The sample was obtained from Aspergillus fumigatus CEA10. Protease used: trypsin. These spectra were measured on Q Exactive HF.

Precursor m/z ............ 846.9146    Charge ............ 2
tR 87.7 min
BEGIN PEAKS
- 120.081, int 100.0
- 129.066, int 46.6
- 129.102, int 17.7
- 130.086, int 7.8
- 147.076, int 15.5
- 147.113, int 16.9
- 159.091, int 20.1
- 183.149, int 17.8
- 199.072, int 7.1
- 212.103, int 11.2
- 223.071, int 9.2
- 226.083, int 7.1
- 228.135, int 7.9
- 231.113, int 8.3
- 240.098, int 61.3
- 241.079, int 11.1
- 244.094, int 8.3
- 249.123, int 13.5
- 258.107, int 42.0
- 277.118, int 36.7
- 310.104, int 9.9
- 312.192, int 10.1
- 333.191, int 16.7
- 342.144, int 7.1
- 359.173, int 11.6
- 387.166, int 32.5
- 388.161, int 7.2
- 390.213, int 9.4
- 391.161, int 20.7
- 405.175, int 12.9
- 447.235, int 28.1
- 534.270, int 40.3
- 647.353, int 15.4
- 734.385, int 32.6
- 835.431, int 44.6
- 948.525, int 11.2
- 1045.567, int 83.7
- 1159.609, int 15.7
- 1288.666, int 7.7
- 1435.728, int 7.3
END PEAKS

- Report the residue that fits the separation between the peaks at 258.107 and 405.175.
  Delta = 147.068; match: phenylalanine (F) (residue mass 147.068).

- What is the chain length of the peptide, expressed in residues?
  Residue count: 15.

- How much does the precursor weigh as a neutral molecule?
  Taking the proton mass 1.00728 off the m/z and then multiplying by 2 gives 1691.815 Da.

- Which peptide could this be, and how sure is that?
  1. EQFENPITSLSGGWK (prob. 0.99)

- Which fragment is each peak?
  120.081 is imm(F) | 129.102 is y1-H2O | 130.086 is y1-NH3 | 147.113 is y1 | 159.091 is imm(W) | 212.103 is internal NP | 226.083 is internal EN-H2O | 240.098 is b2-H2O | 241.079 is b2-NH3 | 244.094 is internal EN | 249.123 is internal FE-CO | 258.107 is b2 | 277.118 is internal FE | 312.192 is internal PIT | 333.191 is y2 | 387.166 is b3-H2O | 388.161 is internal SGGW | 390.213 is y3 | 391.161 is internal FEN | 405.175 is b3 | 447.235 is y4 | 534.270 is y5 | 647.353 is y6 | 734.385 is y7 | 835.431 is y8 | 948.525 is y9 | 1045.567 is y10 | 1159.609 is y11 | 1288.666 is y12 | 1435.728 is y13

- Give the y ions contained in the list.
  y1, y2, y3, y4, y5, y6, y7, y8, y9, y10, y11, y12 and y13.

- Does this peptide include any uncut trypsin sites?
  It has none.